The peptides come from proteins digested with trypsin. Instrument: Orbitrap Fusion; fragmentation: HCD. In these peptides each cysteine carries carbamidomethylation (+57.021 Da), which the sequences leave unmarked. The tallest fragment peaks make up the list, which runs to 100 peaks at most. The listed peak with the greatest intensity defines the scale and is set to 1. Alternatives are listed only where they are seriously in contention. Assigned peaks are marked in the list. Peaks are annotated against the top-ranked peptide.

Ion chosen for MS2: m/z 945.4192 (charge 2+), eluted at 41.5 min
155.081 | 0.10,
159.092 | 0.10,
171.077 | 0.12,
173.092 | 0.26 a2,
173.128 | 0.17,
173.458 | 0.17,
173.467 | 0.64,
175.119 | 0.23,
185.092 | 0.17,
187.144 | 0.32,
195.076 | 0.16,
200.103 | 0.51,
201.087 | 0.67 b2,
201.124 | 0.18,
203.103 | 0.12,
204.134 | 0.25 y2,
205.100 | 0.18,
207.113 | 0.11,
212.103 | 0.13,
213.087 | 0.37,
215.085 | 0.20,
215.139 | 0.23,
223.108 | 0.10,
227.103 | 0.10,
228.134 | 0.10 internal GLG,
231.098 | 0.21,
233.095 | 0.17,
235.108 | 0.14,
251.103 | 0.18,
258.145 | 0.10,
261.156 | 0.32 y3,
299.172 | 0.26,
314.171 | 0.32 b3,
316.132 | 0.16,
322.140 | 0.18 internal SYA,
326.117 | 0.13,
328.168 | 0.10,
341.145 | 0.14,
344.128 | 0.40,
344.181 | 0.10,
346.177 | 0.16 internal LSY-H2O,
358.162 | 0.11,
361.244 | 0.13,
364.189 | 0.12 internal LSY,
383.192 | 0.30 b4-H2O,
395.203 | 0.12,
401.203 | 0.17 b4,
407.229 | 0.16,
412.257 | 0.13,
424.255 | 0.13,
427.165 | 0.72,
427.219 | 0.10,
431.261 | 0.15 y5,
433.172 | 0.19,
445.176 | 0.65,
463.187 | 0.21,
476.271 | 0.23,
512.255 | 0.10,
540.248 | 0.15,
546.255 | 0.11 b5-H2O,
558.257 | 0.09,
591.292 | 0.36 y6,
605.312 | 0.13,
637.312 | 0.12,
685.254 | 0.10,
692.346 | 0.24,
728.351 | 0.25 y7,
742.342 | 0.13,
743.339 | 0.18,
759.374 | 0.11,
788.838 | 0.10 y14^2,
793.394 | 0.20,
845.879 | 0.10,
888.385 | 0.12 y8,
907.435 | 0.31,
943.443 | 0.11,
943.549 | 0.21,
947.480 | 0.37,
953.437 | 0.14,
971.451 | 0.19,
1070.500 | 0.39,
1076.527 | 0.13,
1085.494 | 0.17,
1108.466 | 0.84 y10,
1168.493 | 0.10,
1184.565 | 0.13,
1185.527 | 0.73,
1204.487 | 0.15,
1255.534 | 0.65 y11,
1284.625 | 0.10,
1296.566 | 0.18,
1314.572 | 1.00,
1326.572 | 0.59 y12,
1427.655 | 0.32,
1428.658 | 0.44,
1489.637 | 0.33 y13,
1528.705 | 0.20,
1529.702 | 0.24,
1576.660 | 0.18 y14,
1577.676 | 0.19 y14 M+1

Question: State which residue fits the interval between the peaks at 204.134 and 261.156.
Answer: It works out to 57.022, which fits glycine (G) (residue mass 57.021).

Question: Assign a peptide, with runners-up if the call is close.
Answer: AELSYAFYGCHCGLGGK [firm]

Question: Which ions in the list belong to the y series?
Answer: y2, y3, y5, y6, y7, y8, y10, y11, y12, y13 and y14.

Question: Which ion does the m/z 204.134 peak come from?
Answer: m/z 204.134, ion y2, the last 2 residues (GK), charge 1+.

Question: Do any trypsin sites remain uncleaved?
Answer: There are none.